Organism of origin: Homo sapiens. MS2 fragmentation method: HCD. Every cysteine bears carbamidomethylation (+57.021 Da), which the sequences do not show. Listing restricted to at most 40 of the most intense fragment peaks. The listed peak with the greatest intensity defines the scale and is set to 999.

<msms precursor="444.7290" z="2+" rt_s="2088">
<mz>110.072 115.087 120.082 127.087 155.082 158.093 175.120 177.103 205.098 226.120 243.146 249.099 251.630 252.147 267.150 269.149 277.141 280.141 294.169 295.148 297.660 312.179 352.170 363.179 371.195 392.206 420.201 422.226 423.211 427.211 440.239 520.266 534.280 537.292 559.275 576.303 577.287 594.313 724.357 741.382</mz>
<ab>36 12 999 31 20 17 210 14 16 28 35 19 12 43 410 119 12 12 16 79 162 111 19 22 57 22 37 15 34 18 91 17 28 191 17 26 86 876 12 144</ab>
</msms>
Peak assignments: 110.072 is imm. H | 120.082 is imm. F | 127.087 is int GP-CO | 155.082 is int GP | 158.093 is y1-NH3 | 175.120 is y1 | 177.103 is int FG-CO | 205.098 is int FG | 226.120 is int PQ | 267.150 is a2 | 269.149 is y4^2 | 294.169 is y2-H2O | 295.148 is b2 | 297.660 is y5^2 | 312.179 is y2 | 352.170 is b3 | 363.179 is int PQH | 371.195 is y6^2 | 420.201 is int GPQH | 422.226 is y3-H2O | 423.211 is y3-NH3 | 440.239 is y3 | 520.266 is y4-NH3 | 537.292 is y4 | 559.275 is b5-H2O | 594.313 is y5 | 724.357 is y6-NH3 | 741.382 is y6
Putative peptide: FFGPQHR
Posterior probability: 99%
Calculated mass: 887.4402 Da; Share of listed intensity explained: 92%; Backbone bonds with an ion: 6 of 6; Residues whose order the peaks leave open: none